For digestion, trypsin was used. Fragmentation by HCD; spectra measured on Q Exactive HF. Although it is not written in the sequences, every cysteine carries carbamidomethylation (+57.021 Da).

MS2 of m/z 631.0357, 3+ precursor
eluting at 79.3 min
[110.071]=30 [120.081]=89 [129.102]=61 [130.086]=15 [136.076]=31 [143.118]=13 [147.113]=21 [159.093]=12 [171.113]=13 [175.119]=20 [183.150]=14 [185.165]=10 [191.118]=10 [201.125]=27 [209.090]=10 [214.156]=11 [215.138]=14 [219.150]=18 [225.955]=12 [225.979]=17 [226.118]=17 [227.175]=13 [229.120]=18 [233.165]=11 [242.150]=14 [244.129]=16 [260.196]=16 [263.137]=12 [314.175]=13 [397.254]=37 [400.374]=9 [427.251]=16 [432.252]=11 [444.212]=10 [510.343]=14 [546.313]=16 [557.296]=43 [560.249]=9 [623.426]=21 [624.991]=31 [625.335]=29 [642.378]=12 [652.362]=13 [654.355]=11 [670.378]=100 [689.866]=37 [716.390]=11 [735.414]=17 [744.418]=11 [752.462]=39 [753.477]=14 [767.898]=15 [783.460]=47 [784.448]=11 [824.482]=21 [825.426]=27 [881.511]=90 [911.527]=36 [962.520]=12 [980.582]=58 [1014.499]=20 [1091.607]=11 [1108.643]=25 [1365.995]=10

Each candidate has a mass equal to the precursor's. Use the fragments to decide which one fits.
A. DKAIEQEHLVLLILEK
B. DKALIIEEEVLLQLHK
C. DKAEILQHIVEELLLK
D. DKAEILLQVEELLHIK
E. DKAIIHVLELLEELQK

Option: D; peptide: DKAEILLQVEELLHIK.

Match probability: 99%
Interpreted peaks:
110.071	H immonium
129.102	y1-H2O
130.086	y1-NH3
147.113	y1
201.125	internal VE-CO
214.156	internal LQ-CO
226.118	b2-H2O
227.175	internal IL
229.120	internal VE
242.150	internal LQ
244.129	b2
260.196	y2
397.254	y3
432.252	y7-H2O++
444.212	b4
510.343	y4
546.313	y9-NH3++
557.296	b5
623.426	y5
652.362	b6-H2O
670.378	b6
752.462	y6
783.460	b7
824.482	y14++
881.511	y7
911.527	b8
980.582	y8
1091.607	y9-NH3
1108.643	y9